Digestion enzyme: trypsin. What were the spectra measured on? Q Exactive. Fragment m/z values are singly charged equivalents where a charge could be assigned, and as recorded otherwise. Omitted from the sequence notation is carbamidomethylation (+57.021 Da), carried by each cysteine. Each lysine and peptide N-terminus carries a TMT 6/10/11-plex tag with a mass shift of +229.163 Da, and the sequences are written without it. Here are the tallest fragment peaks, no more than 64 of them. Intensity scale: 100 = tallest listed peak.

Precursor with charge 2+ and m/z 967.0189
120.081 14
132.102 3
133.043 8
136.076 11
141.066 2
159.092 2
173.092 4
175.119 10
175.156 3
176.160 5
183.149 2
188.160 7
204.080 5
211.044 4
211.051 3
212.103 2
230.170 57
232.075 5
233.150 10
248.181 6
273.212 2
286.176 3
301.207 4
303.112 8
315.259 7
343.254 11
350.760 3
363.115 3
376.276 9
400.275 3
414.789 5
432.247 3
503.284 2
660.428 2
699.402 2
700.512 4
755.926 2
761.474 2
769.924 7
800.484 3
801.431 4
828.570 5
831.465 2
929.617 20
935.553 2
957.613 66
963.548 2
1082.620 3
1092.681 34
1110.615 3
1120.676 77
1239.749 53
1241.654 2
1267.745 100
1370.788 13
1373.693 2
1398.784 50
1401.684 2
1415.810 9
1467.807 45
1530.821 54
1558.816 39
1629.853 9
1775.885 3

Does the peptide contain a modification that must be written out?
Modifications to report: none.

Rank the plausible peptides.
LKQEYFMCAATL [99%]

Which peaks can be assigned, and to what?
120.081 immonium F, 132.102 y1, 133.043 immonium C(cam), 136.076 immonium Y, 173.092 int AT, 204.080 int CA-28, 230.170 tag ion, 232.075 int CA, 233.150 y2, 286.176 y3-18, 303.112 int CAA, 315.259 a1, 343.254 b1, 363.115 int MCA, 700.512 b2, 828.570 b3, 929.617 a4, 957.613 b4, 1092.681 a5, 1120.676 b5, 1239.749 a6, 1267.745 b6, 1370.788 a7, 1398.784 b7, 1530.821 a8, 1558.816 b8, 1629.853 b9

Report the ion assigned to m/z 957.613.
m/z 957.613 is due to b4, that is, the first 4 residues (LKQE), charge 1+.

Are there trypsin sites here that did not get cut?
Missed after K2; count 1.

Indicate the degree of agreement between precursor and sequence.
By calculation the m/z is 967.0200, which means an error of -1.2 ppm.

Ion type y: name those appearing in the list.
y1 and y2.